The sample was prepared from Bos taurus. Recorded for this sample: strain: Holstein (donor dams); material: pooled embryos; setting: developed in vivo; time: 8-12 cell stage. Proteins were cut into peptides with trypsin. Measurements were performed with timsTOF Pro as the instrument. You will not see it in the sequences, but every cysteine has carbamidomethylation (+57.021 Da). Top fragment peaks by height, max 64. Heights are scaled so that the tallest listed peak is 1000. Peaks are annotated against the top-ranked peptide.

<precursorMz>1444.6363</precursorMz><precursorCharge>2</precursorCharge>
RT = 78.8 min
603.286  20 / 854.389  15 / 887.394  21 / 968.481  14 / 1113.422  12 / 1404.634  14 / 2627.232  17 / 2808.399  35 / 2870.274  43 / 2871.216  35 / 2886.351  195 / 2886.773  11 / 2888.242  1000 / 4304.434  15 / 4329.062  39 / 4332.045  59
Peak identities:
| m/z | ion |
|---|---|
| 854.389 | y7 |
First choice: QTGQM[Oxidation]FYQESDFENTVISYDLSNR - tentative
Neutral mass: 2887.258 Da